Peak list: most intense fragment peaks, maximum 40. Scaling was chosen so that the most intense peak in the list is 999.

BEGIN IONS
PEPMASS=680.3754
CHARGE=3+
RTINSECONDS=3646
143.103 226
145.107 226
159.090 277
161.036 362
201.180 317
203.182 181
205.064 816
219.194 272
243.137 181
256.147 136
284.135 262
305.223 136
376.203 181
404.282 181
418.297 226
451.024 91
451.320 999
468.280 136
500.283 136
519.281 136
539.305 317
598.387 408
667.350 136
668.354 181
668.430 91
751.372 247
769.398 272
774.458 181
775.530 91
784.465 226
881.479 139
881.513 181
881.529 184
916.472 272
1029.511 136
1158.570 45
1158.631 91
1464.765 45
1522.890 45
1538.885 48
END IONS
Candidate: [iTRAQ8plex]-YAETFLEPWFK[iTRAQ8plex] - very strong, 99%
PTMs: an iTRAQ 8-plex tag on the N-terminus and an iTRAQ 8-plex tag on K11
Elemental formula: C86[13C]14H143N19[15N]2O24
Bonds covered: 9 of 10
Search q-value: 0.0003
Species: Homo sapiens
Neutral mass: 2038.104 Da
Fragment matches:
  159.090 imm(W)
  451.320 y1
  468.280 b1
  539.305 b2
  598.387 y2
  668.354 b3
  769.398 b4
  784.465 y3
  881.513 y4
  916.472 b5

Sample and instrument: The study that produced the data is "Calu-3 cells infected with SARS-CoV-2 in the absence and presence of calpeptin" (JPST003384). The sample comes from Homo sapiens. Conditions of this sample: strain: Calu-3; material: cells. Cleaved with trypsin. Spectra were acquired on TripleTOF 5600.